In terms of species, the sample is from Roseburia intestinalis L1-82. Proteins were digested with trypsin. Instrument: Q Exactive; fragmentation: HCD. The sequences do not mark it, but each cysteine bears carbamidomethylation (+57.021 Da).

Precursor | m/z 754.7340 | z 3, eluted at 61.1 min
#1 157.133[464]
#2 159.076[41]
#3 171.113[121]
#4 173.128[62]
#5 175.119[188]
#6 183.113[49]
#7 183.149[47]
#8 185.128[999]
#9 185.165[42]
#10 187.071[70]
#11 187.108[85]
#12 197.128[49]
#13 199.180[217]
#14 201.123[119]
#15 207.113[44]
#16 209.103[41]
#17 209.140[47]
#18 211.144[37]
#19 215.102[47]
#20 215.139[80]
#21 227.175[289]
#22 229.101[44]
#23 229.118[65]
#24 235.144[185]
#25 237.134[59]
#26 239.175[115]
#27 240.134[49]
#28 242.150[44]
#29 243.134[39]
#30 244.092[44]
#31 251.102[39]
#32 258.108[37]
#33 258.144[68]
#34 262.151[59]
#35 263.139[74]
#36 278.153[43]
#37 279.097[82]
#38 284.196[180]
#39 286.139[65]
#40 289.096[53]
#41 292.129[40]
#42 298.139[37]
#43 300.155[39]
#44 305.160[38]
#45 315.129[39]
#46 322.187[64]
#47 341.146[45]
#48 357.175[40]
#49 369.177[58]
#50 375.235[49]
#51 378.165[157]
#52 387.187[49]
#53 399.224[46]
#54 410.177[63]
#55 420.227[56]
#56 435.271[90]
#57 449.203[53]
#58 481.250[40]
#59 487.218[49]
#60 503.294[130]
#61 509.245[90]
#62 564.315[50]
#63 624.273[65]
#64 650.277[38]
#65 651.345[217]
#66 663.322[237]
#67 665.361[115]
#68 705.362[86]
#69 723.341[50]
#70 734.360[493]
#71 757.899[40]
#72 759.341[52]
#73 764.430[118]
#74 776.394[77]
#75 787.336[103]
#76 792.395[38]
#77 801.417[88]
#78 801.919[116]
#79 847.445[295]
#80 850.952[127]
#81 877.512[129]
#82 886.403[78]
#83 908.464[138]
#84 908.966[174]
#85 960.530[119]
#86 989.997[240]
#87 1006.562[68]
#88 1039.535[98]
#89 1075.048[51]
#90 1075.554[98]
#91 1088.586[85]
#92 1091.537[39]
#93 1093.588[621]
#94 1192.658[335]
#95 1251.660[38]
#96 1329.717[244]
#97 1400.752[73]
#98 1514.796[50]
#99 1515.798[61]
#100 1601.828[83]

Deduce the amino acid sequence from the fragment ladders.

From precursor m/z 754.7340 and charge 3+, the neutral mass comes to 2261.180 Da.

y ladder, read from the C-terminal end, beginning with water plus a proton (19.018):
y1 175.119: +156.101 = R
y2 322.187: +147.068 = F
y3 435.271: +113.084 = L/I
y4 564.315: +129.044 = E
y5 651.345: +87.030 = S
y6 764.430: +113.085 = L/I
y7 877.512: +113.082 = L/I
y8 1006.562: +129.050 = E
y9 1093.588: +87.026 = S
y10 1192.658: +99.070 = V
y11 1329.717: +137.059 = H
y12 1400.752: +71.035 = A
y13 1514.796: +114.044 = N
y14 1601.828: +87.032 = S
Remainder from the last y ion to MH+: 660.36 = a stretch that the mass alone does not identify

b series (read from the N-terminus; start 1.007, a proton):
b2 185.128: +184.121 = a gap consistent with A + L/I
b3 284.196: +99.068 = V

The complement of y 1601.828 lies 377.17 from b 284.196: a stretch that the mass alone does not identify

Together the steps give {184.121}V{377.17}SNAHVSELLSELFR, with each open stretch written as its mass. L is written for L/I.

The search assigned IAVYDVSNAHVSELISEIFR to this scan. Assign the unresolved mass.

184.121: IA, 184.121 by calculation
377.17: YDV, 377.159 by calculation
Its calculated mass is 2261.169 Da, and the precursor gives 2261.180.

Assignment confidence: 99%
What each peak is: b2+ 185.128; y9+ 1093.588; a2+ 157.133; y10+ 1192.658; int. LI 227.175; y11+ 1329.717; y17++ 989.997; int. LI-CO 199.180; y5+ 651.345; y1+ 175.119; int. VY-CO 235.144; b3+ 284.196; y16++ iso1 908.966; int. VYD 378.165; y16++ 908.464; y7+ 877.512; y15++ 850.952; int. AV 171.113; int. IS 201.123; y6+ 764.430; y14++ iso1 801.919; y11++ 665.361; y19++ iso1 1075.554; y18++ 1039.535; y3+ 435.271; y14++ 801.417; int. VS 187.108; y14+ 1601.828; int. YD 279.097; int. EL-CO 215.139; int. VY 263.139; y12+ 1400.752; y8+ 1006.562; y2+ 322.187; int. SNAH 410.177; int. IS-CO 173.128; y13+ iso1 1515.798; int. HV 237.134; int. AVYD 449.203; y19++ 1075.048; y4+ 564.315; y13+ 1514.796; int. IS-H2O 183.113; int. DV 215.102; int. HV-CO 209.140; int. AH 209.103; y13++ 757.899; int. YD-CO 251.102; int. EL 243.134; y2-NH3+ 305.160